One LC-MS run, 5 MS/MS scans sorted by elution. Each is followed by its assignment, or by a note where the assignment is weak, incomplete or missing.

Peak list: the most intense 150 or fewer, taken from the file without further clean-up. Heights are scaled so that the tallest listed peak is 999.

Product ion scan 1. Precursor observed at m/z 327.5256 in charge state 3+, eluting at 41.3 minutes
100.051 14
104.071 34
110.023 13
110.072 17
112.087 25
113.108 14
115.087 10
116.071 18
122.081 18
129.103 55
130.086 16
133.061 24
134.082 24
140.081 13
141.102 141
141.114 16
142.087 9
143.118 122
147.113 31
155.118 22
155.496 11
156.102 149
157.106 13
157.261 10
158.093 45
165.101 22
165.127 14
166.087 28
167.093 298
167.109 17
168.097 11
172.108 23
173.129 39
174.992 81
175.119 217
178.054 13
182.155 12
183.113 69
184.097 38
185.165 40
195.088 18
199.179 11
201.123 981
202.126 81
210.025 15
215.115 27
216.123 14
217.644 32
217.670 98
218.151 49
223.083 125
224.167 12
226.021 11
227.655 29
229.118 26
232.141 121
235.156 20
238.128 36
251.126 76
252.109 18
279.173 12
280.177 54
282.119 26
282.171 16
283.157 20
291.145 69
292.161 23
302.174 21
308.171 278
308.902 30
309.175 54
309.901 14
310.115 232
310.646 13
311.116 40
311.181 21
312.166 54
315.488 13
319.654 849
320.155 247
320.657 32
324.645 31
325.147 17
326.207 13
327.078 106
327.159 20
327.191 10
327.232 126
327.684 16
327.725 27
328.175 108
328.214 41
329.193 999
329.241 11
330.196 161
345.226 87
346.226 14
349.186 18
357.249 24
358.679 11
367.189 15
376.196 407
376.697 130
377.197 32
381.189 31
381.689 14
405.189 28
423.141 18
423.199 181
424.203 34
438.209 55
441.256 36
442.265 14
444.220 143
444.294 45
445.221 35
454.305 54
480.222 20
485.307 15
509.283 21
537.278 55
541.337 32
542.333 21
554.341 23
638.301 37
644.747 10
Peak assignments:
| m/z | ion |
|---|---|
| 175.119 | y1 +R |
| 232.141 | y2 +G |
| 345.226 | y3 +I |
| 444.294 | y4 +V |
| 282.119 | b2 +H[+57.0215]S |
| 381.189 | b3 +V |
| 438.209 | b4 +G |
| 537.278 | b5 +V |
| 158.093 | y1-17 |
| 215.115 | y2-17 |
| 167.093 | a1 |
| 509.283 | a5 |
| 110.072 | H immonium |
| 112.087 | R-17 immonium |
| 168.097 | a1 M+1 |
| 346.226 | y3 M+1 |
Potential peptides:
* H[+57.0215]SVGVVIGR 0.30
* [+57.0215]-HSVGVVIGR 0.10

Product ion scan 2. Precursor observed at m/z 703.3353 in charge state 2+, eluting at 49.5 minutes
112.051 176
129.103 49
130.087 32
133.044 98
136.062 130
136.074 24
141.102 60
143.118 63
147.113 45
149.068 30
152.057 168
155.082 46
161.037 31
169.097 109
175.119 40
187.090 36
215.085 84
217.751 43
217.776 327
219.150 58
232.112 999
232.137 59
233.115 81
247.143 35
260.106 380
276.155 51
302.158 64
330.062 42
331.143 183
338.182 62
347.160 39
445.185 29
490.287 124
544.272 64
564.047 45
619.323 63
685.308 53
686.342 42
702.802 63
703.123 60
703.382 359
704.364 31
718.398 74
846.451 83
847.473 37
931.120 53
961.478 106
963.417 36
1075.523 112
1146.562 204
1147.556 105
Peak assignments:
| m/z | ion |
|---|---|
| 147.113 | y1 +K |
| 276.155 | y2 +E |
| 490.287 | y4 +TL |
| 619.323 | y5 +E |
| 718.398 | y6 +V |
| 846.451 | y7 +Q |
| 961.478 | y8 +N[+0.9840] |
| 1075.523 | y9 +N |
| 1146.562 | y10 +A |
| 260.106 | b2 +C[+57.0215]V |
| 331.143 | b3 +A |
| 445.185 | b4 +N |
| 129.103 | y1-18 |
| 130.087 | y1-17 |
| 133.044 | a1 |
| 232.112 | a2 |
| 233.115 | a2 M+1 |
| 1147.556 | y10 M+1 |
Potential peptides:
* C[+57.0215]VANN[+0.9840]QVETLEK 0.98
Formula: C57H96N16O23S; Matched intensity: 52%; Cleavages seen: 9 of 11; Species: Homo sapiens

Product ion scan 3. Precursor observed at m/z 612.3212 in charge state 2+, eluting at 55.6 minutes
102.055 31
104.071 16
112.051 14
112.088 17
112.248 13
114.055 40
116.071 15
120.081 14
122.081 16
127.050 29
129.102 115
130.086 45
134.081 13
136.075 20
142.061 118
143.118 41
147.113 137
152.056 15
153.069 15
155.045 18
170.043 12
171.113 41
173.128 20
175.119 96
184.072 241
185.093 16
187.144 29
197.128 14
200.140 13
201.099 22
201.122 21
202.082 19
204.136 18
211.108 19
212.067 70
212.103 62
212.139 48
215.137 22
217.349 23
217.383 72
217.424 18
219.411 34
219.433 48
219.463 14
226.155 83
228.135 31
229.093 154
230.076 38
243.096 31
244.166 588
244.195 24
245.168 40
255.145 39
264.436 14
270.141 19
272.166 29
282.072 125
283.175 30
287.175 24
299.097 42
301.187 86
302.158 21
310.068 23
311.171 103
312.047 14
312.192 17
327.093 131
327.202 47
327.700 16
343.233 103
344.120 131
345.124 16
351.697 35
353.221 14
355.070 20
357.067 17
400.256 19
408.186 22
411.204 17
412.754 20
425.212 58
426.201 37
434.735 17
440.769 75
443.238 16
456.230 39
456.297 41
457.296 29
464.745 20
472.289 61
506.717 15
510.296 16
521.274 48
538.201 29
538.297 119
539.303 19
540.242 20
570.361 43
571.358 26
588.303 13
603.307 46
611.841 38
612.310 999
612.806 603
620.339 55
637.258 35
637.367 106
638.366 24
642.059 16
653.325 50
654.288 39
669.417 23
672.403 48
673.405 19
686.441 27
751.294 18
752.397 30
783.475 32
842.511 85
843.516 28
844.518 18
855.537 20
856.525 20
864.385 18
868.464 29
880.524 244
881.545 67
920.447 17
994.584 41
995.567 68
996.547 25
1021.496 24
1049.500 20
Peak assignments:
| m/z | ion |
|---|---|
| 147.113 | y1 +K |
| 244.166 | y2 +P |
| 343.233 | y3 +V |
| 570.361 | y5 +NI |
| 783.475 | y7 +NV |
| 880.524 | y8 +P |
| 440.769 | y8^2 |
| 229.093 | b2 +[+57.0215]-GN |
| 344.120 | b3 +D |
| 654.288 | b6 +PNV |
| 129.102 | y1-18 |
| 130.086 | y1-17 |
| 226.155 | y2-18 |
| 212.067 | b2-17 |
| 327.093 | b3-17 |
| 637.258 | b6-17 |
| 751.294 | b7-17 |
| 864.385 | b8-17 |
| 201.099 | a2 |
| 311.171 | PNV internal |
| 327.202 | VNI internal |
| 425.212 | PNVN internal |
| 426.201 | DPNV internal |
| 538.297 | PNVNI internal |
| 637.367 | PNVNIV internal |
| 245.168 | y2 M+1 |
| 345.124 | b3 M+1 |
| 539.303 | PNVNI internal M+1 |
| 638.366 | PNVNIV internal M+1 |
Potential peptides:
* [+57.0215]-GNDPNVNIVPK 0.40

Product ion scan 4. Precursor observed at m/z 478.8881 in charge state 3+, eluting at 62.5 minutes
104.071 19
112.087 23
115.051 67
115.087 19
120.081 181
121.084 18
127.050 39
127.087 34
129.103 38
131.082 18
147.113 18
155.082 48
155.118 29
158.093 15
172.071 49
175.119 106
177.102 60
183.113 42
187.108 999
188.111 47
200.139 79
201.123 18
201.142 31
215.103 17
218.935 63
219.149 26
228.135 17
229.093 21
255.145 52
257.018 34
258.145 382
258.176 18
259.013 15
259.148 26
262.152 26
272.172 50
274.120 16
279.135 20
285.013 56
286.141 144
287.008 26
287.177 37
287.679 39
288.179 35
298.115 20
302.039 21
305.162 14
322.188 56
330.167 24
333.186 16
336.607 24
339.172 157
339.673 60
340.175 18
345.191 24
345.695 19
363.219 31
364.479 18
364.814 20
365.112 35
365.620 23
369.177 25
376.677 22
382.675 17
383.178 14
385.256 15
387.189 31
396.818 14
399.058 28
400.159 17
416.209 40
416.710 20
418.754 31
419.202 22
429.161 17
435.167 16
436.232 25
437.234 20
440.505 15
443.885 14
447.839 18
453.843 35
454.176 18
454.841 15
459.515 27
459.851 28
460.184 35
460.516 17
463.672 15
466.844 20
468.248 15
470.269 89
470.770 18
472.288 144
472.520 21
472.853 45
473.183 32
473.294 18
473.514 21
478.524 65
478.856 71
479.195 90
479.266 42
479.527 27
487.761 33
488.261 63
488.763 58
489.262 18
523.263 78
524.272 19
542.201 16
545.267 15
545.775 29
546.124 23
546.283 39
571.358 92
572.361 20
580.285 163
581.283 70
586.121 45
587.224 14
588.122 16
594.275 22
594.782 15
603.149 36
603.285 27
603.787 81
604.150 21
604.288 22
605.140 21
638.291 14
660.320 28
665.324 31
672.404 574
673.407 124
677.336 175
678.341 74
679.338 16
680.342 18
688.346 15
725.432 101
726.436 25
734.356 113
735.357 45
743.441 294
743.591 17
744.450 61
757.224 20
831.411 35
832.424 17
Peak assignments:
| m/z | ion |
|---|---|
| 175.119 | y1 +R |
| 322.188 | y2 +F |
| 436.232 | y3 +N |
| 523.263 | y4 +S |
| 580.285 | y5 +G |
| 677.336 | y6 +P |
| 339.172 | y6^2 |
| 734.356 | y7 +G |
| 831.411 | y8 +P |
| 416.209 | y8^2 |
| 603.787 | y12^2 |
| 115.051 | b1 +[+57.0215]-G |
| 172.071 | b2 +G |
| 229.093 | b3 +G |
| 400.159 | b5 +GN |
| 158.093 | y1-17 |
| 305.162 | y2-17 |
| 419.202 | y3-17 |
| 330.167 | y6-18^2 |
| 587.224 | b7-17 |
| 112.087 | R-17 immonium |
| 120.081 | F immonium |
| 121.084 | F immonium M+1 |
| 339.673 | y6^2 M+1 |
| 340.175 | y6^2 M+2 |
| 416.710 | y8^2 M+1 |
| 524.272 | y4 M+1 |
| 604.288 | y12^2 M+1 |
| 678.341 | y6 M+1 |
| 679.338 | y6 M+2 |
| 735.357 | y7 M+1 |
Potential peptides:
* [+57.0215]-GGGGNFGPGPGSNFR 0.70

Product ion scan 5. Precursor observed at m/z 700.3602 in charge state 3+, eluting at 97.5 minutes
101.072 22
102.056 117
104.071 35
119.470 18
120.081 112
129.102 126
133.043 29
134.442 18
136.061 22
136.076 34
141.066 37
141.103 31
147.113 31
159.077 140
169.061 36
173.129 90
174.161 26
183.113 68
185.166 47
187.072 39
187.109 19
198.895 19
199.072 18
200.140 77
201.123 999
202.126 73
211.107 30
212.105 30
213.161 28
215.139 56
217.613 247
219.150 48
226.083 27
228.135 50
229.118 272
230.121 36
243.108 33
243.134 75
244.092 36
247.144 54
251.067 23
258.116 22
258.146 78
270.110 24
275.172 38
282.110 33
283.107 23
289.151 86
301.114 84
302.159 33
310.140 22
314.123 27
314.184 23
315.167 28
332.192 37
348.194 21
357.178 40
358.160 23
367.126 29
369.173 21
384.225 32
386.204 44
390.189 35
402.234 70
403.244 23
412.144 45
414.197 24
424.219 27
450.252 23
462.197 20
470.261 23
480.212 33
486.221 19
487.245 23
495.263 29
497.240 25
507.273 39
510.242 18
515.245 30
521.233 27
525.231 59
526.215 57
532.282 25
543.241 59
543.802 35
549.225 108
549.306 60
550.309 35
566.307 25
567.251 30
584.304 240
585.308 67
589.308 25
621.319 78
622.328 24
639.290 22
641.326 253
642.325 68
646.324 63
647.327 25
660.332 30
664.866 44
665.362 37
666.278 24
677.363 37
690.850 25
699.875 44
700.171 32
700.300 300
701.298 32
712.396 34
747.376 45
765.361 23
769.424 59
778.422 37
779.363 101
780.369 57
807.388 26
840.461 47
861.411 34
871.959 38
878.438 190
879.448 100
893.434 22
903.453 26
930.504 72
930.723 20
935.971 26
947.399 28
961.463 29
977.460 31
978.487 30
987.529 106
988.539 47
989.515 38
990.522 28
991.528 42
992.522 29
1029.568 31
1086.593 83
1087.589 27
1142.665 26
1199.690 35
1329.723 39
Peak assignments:
| m/z | ion |
|---|---|
| 147.113 | y1 +K |
| 275.172 | y2 +Q |
| 641.326 | y5 +PPD[+57.0215] |
| 769.424 | y6 +K |
| 840.461 | y7 +A |
| 987.529 | y8 +F |
| 1086.593 | y9 +V |
| 543.802 | y9^2 |
| 1199.690 | y10 +I |
| 664.866 | y11^2 +E |
| 778.422 | y13^2 +NI |
| 935.971 | y16^2 +EGE |
| 229.118 | b2 +DL |
| 358.160 | b3 +E |
| 129.102 | y1-18 |
| 258.146 | y2-17 |
| 712.396 | y12-18^2 |
| 211.107 | b2-18 |
| 526.215 | b5-18 |
| 201.123 | a2 |
| 301.114 | GEN internal |
| 357.178 | ENI internal |
| 414.197 | GENI internal |
| 470.261 | NIEI internal |
| 486.221 | ENIE internal |
| 101.072 | Q immonium |
| 102.056 | E immonium |
| 120.081 | F immonium |
| 202.126 | a2 M+1 |
| 230.121 | b2 M+1 |
| 642.325 | y5 M+1 |
| 665.362 | y11^2 M+1 |
| 988.539 | y8 M+1 |
| 1087.589 | y9 M+1 |
Potential peptides:
* DLEGENIEIVFAKPPD[+57.0215]QK 0.60
* DLEGENIEIVFAK[+57.0215]PPDQK 0.15

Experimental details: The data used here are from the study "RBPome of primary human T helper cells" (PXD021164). The sample material stems from Homo sapiens. The study maps RNA-binding proteins (the RBPome) of primary T helper cells by UV crosslinking followed by oligo-dT RNA interactome capture and orthogonal organic phase separation. This human RNA interactome capture subset compares UV-crosslinked with non-crosslinked CD4+ T cell blasts cultured under TH0 conditions from separate donors, plus one induced regulatory T cell sample. The sample: material: induced regulatory CD4+ T cells; treatment: UV crosslinking; extract: oligo-dT RNA interactome capture eluate, RNase treated. Digestion protease: trypsin. Acquired on Q Exactive HF with HCD.